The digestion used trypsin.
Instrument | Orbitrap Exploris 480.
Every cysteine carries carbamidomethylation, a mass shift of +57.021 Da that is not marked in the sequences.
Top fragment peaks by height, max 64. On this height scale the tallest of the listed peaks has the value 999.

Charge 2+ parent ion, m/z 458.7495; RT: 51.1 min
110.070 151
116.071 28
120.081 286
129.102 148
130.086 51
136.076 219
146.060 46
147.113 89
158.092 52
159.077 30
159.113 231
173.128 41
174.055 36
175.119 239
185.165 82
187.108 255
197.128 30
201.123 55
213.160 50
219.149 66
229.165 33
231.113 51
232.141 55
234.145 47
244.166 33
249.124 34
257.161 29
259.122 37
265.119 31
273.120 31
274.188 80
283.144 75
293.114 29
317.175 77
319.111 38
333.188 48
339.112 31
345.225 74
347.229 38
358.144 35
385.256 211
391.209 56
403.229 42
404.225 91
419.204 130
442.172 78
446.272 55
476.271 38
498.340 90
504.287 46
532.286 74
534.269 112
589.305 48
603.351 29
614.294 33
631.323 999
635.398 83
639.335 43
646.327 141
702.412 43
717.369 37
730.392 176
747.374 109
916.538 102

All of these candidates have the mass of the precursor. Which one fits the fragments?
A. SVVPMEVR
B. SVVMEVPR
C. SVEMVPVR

Final answer: A, SVVPMEVR.

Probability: 0.99
Interpreted peaks:
y1 175.119
y2 274.188
y3 403.229
y4 534.269
y5 631.323
y6 730.392
b2 187.108
y1-NH3 158.092
y2-NH3 257.161
y4-NH3 2+ 259.122
y5-NH3 614.294
a2 159.113
internal PME 358.144